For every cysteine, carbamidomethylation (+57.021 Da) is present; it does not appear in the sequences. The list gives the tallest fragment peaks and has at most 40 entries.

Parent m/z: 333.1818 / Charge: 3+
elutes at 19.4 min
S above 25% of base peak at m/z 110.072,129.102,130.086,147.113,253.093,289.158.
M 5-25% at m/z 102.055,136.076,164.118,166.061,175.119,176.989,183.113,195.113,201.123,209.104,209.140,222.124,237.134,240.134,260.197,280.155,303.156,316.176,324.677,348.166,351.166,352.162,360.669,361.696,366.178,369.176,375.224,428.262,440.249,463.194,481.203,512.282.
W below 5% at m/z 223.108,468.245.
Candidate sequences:
1. EKEVHDLK | very strong
Modified residues: none; Formula: C43H72N12O15; Error: -0.4 ppm; Share of listed intensity explained: 72%; Cleavages seen: 4 of 7
Peak assignments: 102.06 a1, 110.07 imm. H, 129.10 y1-H2O, 130.09 y1-NH3, 147.11 y1, 209.14 VH-CO internal, 237.13 VH internal, 240.13 b2-H2O, 253.09 HD internal, 260.20 y2, 303.16 b5-H2O²⁺, 348.17 EVH-H2O internal, 352.16 VHD internal, 360.67 b6-H2O²⁺, 361.70 y6-H2O²⁺, 366.18 EVH internal, 369.18 b3-H2O, 375.22 y3, 468.25 b4-H2O, 481.20 EVHD internal, 512.28 y4

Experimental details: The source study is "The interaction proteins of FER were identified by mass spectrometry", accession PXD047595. The sample comes from Arabidopsis thaliana. Bead-bound IP proteins denatured in GdmCl, filter-aided (10 kDa) trypsin digestion, C18 StageTip desalting; nano-LC C18 90 min gradient on Q Exactive Plus, top-20 DDA HCD. Recorded for this sample: genotype: FER-GFP transgenic; treatment: FER-GFP pull-down. The peptides result from digestion with trypsin. The mass spectrometer used was Q Exactive Plus, with HCD as the fragmentation method.